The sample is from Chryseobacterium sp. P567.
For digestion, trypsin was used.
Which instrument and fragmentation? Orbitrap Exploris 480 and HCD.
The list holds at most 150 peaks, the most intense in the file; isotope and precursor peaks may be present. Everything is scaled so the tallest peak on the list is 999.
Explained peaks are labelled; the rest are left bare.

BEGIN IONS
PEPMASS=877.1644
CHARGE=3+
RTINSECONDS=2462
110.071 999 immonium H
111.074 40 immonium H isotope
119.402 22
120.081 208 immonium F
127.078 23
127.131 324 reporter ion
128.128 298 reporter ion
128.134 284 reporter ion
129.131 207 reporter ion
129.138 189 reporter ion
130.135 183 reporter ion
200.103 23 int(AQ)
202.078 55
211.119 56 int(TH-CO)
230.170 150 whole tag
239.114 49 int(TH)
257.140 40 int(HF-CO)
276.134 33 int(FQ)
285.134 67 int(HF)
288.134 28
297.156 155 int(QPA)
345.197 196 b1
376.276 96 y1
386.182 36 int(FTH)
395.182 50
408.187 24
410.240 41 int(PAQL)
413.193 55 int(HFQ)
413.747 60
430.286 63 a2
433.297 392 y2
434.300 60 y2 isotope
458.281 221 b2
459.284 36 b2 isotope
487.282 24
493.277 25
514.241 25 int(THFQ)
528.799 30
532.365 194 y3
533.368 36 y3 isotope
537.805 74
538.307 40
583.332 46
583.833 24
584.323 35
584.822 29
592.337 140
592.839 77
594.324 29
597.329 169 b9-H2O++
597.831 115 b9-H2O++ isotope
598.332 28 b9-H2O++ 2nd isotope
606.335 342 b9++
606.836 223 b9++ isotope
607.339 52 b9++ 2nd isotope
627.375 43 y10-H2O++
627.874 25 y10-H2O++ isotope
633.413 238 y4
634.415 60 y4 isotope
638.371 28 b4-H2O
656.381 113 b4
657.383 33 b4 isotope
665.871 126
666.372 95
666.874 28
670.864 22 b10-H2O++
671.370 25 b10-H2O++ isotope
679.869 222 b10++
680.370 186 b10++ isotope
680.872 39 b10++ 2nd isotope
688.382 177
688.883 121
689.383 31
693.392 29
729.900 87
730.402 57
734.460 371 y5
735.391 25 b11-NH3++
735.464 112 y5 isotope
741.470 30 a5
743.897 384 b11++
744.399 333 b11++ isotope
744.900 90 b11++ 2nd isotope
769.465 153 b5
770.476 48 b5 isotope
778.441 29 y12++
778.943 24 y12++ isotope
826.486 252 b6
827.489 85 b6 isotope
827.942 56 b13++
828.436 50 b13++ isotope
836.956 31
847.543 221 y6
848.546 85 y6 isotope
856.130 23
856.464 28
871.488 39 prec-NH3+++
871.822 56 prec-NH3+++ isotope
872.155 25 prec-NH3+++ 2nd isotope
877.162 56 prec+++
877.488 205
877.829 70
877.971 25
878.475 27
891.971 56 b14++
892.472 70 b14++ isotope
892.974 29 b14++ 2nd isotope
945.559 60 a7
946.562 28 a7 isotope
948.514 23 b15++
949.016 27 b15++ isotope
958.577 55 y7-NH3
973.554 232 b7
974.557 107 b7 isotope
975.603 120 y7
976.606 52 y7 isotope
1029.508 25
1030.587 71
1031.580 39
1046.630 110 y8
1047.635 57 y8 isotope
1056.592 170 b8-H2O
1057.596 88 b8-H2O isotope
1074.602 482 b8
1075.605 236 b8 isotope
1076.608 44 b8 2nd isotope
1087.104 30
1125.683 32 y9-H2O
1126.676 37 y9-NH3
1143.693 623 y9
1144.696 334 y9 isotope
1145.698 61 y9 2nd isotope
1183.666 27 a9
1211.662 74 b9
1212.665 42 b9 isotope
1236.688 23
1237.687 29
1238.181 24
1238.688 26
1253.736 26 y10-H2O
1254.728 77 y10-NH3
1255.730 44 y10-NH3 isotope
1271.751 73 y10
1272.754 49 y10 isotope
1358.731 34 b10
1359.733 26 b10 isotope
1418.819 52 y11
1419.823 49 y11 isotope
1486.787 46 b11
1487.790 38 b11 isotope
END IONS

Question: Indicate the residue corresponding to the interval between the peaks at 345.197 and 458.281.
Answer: A difference of 113.084 is observed; it matches leucine or isoleucine (L/I), residue mass 113.084.

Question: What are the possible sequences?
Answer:
1. [TMT6plex]-DLPTLGFTHFQPAQLTTVGK[TMT6plex], probability 99%

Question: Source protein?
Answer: Adenylosuccinate lyase (EU348_03110, A0A411DIM8, Chryseobacterium indologenes), residues 142 to 161; it is shared, with other genes numbering 4.

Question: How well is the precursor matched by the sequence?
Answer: The calculated m/z comes out at 877.1633, for an error of +1.2 ppm.

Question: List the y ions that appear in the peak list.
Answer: y1, y2, y3, y4, y5, y6, y7, y8, y9, y10, y11 and y12.

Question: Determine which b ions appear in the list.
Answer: b1, b2, b4, b5, b6, b7, b8, b9, b10, b11, b13, b14 and b15.